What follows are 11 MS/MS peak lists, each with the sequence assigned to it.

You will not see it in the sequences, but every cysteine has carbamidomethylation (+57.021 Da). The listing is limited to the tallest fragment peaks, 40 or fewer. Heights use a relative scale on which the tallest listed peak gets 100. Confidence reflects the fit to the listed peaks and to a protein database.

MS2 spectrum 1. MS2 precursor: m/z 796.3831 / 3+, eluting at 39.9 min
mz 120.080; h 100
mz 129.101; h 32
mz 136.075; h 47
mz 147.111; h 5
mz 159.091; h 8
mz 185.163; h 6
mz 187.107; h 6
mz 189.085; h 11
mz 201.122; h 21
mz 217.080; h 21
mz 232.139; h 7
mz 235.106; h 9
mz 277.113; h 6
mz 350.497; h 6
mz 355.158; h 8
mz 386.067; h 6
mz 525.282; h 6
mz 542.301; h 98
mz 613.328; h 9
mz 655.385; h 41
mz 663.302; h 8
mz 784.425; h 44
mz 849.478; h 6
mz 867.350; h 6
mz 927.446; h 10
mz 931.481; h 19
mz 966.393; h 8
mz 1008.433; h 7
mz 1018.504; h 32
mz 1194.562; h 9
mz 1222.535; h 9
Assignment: SEYEEKLEVDFSFELPNVGR
Estimated probability: 0.90
Peak annotations: imm(F) (120.080), imm(Y) (136.075), a2 (189.085), b2 (217.080), y2 (232.139), int(FS) (235.106), int(FE) (277.113), y5-NH3 (525.282), y5 (542.301), y6 (655.385), y7 (784.425), y8 (931.481), b8 (1008.433), b10 (1222.535)

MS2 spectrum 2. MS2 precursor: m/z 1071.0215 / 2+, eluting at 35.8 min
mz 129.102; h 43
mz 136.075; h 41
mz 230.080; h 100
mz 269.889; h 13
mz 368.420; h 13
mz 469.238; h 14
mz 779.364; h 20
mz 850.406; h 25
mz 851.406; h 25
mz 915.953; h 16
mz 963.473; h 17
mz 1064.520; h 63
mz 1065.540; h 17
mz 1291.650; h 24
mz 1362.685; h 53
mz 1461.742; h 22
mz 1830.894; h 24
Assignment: YM(ox)PSGGAVANITIATSETWR
Estimated probability: 0.90
Peak annotations: imm(Y) (136.075), int(PSGGAV) (469.238), y6 (779.364), y7 (850.406), y7 iso1 (851.406), y18^2 (915.953), y8 (963.473), y9 (1064.520), b13 (1291.650), b14 (1362.685), y13 (1461.742), y18 (1830.894)

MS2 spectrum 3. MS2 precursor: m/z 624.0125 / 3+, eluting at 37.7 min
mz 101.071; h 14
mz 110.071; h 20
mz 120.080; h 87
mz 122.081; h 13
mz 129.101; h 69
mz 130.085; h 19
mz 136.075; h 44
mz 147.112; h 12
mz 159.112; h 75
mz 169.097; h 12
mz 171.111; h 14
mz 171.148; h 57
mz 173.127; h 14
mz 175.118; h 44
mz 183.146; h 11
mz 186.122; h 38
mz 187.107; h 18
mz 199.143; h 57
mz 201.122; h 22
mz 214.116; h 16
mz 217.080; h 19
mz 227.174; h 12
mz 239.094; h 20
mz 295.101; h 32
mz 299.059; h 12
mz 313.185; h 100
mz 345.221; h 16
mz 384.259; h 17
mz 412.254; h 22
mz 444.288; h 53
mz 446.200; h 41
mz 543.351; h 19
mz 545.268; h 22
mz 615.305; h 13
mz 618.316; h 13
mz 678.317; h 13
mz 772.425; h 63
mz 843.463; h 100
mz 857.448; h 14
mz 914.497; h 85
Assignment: VVNVPSFNVAANDVVAVR
Estimated probability: 0.99
Peak annotations: imm(F) (120.080), int(VA) (171.111), a2 (171.148), y1 (175.118), int(VN-CO) (186.122), b2 (199.143), int(VN) (214.116), b3 (313.185), y3 (345.221), a4 (384.259), b4 (412.254), y4 (444.288), int(PSFN) (446.200), y5 (543.351), int(PSFNV) (545.268), y7 (772.425), y8 (843.463), b8 (857.448), y9 (914.497)

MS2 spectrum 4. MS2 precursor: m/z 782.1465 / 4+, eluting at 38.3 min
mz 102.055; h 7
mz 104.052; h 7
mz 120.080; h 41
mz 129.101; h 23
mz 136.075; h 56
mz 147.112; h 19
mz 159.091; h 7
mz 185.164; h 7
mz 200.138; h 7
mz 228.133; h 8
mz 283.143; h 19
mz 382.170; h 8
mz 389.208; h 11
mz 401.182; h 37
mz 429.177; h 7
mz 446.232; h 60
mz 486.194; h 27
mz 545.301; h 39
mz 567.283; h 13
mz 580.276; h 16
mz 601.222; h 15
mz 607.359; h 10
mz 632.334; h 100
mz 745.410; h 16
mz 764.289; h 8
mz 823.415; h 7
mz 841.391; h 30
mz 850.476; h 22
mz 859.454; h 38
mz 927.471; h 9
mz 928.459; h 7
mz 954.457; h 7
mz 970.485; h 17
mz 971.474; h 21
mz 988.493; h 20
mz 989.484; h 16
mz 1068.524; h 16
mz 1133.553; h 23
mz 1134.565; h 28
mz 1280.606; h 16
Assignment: KDIHITDFYFLNTSGTGGGIENLSVGNQK
Estimated probability: 0.99
Peak annotations: imm(E) (102.055), imm(F) (120.080), y1-H2O (129.101), imm(Y) (136.075), y1 (147.112), int(LN-CO) (200.138), int(LN) (228.133), y3 (389.208), y4 (446.232), y5 (545.301), b9^2 (567.283), b5 (607.359), y6 (632.334), y7 (745.410), b7 (823.415), y8 (859.454), b16^2 (927.471), b8 (970.485), y9-NH3 (971.474), y9 (988.493), b9 (1133.553), b9 iso1 (1134.565), b10 (1280.606)

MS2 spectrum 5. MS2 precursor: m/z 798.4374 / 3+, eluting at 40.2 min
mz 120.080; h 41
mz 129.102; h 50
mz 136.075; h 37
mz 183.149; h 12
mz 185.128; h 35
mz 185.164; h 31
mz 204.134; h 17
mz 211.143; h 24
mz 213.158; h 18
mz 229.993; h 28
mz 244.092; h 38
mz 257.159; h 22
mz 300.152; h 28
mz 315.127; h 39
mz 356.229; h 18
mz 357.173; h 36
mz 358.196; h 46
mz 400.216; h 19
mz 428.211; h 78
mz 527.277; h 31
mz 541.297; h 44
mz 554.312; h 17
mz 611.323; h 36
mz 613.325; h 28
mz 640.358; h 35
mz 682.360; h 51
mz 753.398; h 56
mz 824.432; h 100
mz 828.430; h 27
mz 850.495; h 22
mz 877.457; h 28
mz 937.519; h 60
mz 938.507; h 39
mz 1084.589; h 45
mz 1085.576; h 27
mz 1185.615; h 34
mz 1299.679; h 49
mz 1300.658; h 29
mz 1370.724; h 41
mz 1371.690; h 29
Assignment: IADQLVVGGGIANTFIAAAGHNVGK
Estimated probability: 0.99
Peak annotations: imm(F) (120.080), y1-H2O (129.102), b2 (185.128), int(LV-CO) (185.164), y2 (204.134), int(LV) (213.158), int(DQ) (244.092), b3 (300.152), int(ADQ) (315.127), int(DQL) (357.173), y4-NH3 (400.216), b4 (428.211), b5 (541.297), y5 (554.312), y6 (611.323), b6 (640.358), y7 (682.360), y8 (753.398), y9 (824.432), y19^2 (877.457), y10 (937.519), y11 (1084.589), y12 (1185.615), y13 (1299.679), y14 (1370.724)

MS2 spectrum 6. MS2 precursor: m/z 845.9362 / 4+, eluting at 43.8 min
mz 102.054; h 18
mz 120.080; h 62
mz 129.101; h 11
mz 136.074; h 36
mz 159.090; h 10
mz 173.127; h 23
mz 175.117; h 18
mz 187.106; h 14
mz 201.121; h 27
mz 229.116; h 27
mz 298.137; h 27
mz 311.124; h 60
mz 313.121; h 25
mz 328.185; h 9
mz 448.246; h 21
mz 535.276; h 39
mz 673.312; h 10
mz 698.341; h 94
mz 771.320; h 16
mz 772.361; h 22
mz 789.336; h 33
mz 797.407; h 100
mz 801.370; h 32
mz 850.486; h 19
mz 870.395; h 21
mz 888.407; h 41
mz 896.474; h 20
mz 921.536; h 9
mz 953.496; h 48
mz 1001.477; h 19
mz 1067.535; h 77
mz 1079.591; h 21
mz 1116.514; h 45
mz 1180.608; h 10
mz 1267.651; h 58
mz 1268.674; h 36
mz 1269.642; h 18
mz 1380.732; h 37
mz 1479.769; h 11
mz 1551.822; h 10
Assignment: VSEPTGSMVIDIGGGTTEVAVISLNGVVYSSSVR
Estimated probability: 0.90
Peak annotations: imm(E) (102.054), imm(Y) (136.074), int(IS-CO) (173.127), y1 (175.117), b2 (187.106), int(IS) (201.121), int(ID) (229.116), b3-H2O (298.137), int(VID) (328.185), y4 (448.246), y5 (535.276), y6 (698.341), b8-H2O (771.320), b8 (789.336), y7 (797.407), b9-H2O (870.395), b9 (888.407), y8 (896.474), y9 (953.496), b10 (1001.477), y10 (1067.535), b11 (1116.514), y11 (1180.608), y12 (1267.651), y13 (1380.732)

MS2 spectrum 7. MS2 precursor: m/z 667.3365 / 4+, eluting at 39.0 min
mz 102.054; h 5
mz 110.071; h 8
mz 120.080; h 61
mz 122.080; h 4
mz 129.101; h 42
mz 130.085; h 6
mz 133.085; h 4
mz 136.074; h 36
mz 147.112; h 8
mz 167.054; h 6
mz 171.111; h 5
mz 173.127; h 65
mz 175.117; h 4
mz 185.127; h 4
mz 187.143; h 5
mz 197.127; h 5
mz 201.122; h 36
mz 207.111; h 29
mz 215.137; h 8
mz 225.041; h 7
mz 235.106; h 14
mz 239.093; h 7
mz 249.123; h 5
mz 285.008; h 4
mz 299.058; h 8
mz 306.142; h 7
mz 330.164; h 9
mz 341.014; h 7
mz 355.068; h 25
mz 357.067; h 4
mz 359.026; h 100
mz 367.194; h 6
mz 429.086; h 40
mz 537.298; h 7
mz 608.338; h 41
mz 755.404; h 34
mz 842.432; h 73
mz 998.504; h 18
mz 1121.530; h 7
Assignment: TVEFKSEDDKAAYAIGVSFANYLK
Estimated probability: 0.90
Peak annotations: imm(E) (102.054), imm(F) (120.080), y1-H2O (129.101), y1-NH3 (130.085), imm(Y) (136.074), y1 (147.112), int(IG) (171.111), a2 (173.127), int(AI) (185.127), b2 (201.122), int(AY-CO) (207.111), int(AY) (235.106), int(AAY) (306.142), b3 (330.164), y4 (537.298), y5 (608.338), y6 (755.404), y7 (842.432)

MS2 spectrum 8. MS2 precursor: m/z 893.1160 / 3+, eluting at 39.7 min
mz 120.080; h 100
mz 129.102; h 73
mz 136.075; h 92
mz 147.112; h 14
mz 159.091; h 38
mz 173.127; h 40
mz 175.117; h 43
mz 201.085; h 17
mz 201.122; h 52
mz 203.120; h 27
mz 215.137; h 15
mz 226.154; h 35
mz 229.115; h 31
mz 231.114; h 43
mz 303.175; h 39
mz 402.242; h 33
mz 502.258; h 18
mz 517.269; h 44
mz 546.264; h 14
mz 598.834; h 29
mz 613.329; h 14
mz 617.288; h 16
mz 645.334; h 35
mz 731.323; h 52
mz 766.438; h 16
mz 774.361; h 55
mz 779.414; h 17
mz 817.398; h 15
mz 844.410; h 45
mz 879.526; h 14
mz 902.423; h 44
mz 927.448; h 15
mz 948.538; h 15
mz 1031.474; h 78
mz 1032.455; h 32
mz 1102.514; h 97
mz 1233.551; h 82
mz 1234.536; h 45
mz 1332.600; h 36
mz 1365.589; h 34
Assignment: SIPKPTAALSFTMVMAEQEQDVQR
Estimated probability: 0.99
Peak annotations: imm(F) (120.080), a2 (173.127), y1 (175.117), int(AE) (201.085), b2 (201.122), int(MV-CO) (203.120), int(PK) (226.154), int(MV) (231.114), y2 (303.175), y3 (402.242), y4 (517.269), b12-H2O^2 (598.834), y10^2 (617.288), y5 (645.334), b8 (766.438), y6 (774.361), b15-H2O^2 (779.414), b9 (879.526), y7 (902.423), b10-H2O (948.538), y8 (1031.474), y9 (1102.514), y10 (1233.551), y11 (1332.600)

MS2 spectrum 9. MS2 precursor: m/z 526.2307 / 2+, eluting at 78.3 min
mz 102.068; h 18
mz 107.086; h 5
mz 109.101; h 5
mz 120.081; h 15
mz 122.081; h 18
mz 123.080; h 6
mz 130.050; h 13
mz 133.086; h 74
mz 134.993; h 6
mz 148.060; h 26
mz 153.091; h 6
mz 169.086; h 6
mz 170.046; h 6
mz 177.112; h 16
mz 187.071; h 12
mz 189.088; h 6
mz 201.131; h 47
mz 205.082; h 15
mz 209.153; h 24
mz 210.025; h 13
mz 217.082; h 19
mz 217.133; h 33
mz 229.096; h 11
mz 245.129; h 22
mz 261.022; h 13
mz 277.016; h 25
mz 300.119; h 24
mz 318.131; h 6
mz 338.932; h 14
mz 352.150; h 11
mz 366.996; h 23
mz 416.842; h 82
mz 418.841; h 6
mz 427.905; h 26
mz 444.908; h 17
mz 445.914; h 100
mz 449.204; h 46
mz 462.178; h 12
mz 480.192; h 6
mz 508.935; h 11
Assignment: SETVGEPFGE
Estimated probability: 0.99
Peak annotations: imm(F) (120.081), y1-H2O (130.050), y1 (148.060), y2-H2O (187.071), a2 (189.088), y2 (205.082), b2 (217.082), b3-H2O (300.119), b3 (318.131), y3 (352.150), y4 (449.204)

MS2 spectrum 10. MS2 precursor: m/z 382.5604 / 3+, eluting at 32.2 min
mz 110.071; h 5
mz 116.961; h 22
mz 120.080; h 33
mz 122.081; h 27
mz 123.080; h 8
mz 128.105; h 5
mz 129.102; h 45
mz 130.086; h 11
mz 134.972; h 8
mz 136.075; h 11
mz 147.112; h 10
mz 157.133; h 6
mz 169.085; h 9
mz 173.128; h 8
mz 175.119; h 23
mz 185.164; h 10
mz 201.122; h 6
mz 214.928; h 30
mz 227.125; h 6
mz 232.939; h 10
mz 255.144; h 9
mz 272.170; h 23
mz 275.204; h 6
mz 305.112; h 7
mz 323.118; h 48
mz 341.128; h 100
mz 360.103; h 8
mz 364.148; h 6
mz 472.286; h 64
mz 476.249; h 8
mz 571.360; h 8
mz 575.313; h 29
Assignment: KFEAVVSIPR
Estimated probability: 0.99
Peak annotations: imm(F) (120.080), y1 (175.119), y2-NH3 (255.144), y2 (272.170), y4 (472.286), b4 (476.249), y5 (571.360), b5 (575.313)

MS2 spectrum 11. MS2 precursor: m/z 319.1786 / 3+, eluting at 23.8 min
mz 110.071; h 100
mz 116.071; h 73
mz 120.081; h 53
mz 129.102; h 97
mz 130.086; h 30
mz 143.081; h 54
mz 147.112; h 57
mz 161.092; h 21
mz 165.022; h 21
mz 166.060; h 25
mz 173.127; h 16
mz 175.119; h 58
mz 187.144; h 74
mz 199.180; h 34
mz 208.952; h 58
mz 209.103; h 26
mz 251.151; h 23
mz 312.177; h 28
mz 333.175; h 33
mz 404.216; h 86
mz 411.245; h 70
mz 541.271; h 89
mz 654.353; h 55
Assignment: STLIHAGEK
Estimated probability: 0.99
Peak annotations: imm(H) (110.071), y1-H2O (129.102), y1-NH3 (130.086), y1 (147.112), a2 (161.092), int(HA) (209.103), int(IH) (251.151), b6^2 (312.177), y3 (333.175), y4 (404.216), y5 (541.271), y6 (654.353)

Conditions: Biological source: Vibrio cholerae O1 biovar El Tor str. N16961. Co-immunoprecipitation proteomics to identify proteins binding the small protein VcdP in Vibrio cholerae. Wild-type cells carrying an empty vector control or a SPA-tagged VcdP over-expression plasmid were pulled down with anti-FLAG antibody, in three replicates each. Sample details: material: cell lysate immunoprecipitate; genotype: wild type with SPA-tagged vcdP over-expression plasmid; treatment: anti-FLAG pull-down; medium: LB; time: mid-log phase. Protease: trypsin. Fragmentation: HCD; instrument: Q Exactive Plus.